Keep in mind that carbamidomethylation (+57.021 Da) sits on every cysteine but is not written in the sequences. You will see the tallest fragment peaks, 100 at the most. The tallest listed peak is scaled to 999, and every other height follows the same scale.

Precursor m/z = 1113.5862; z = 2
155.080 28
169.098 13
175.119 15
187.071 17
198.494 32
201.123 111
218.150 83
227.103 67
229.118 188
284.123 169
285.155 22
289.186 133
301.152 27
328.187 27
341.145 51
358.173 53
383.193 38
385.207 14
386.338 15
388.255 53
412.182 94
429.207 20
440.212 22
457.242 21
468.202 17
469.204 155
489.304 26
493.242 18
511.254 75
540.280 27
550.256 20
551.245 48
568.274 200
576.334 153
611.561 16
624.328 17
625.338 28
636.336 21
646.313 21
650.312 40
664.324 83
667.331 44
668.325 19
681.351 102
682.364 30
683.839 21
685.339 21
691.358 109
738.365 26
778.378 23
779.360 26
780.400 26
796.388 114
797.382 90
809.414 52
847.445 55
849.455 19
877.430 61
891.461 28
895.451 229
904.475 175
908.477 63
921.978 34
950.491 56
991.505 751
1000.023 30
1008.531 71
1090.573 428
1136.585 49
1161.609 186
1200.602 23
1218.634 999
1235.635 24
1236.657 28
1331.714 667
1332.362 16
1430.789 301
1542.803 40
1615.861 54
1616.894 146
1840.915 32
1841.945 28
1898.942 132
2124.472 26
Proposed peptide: DLVGPEGQVLGAVSGGVDSTVAAK 99%
Modified residues: none; Chemical formula: C95H160N26O35; Calculated mass: 2225.1539 Da; Backbone bonds with an ion: 19 of 23; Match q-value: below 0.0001; Taxon: Sordaria macrospora; Residues the ladder does not order: D1-L2, P5-E6, G16-V17, A23-K24
Interpreted peaks: 155.080 = GP internal | 187.071 = EG internal | 201.123 = a2 | 218.150 = y2 | 227.103 = PE internal | 229.118 = b2 | 284.123 = GPE internal | 285.155 = GQV internal | 289.186 = y3 | 301.152 = VSGG internal | 328.187 = b3 | 341.145 = GPEG internal | 383.193 = VGPE internal | 385.207 = b4 | 388.255 = y4 | 412.182 = PEGQ internal | 489.304 = y5 | 511.254 = PEGQV internal | 576.334 = y6 | 650.312 = b7-H2O | 668.325 = b7 | 691.358 = y7 | 778.378 = b8-H2O | 779.360 = b8-NH3 | 796.388 = b8 | 847.445 = y9 | 877.430 = b9-H2O | 895.451 = b9 | 904.475 = y10 | 991.505 = y11 | 1008.531 = b10 | 1090.573 = y12 | 1136.585 = b12 | 1161.609 = y13 | 1218.634 = y14 | 1331.714 = y15 | 1430.789 = y16 | 1615.861 = y18 | 1841.945 = y20

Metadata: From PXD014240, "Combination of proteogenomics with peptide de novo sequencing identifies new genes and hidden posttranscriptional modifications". The sample under study is from Sordaria macrospora. The protease used was trypsin.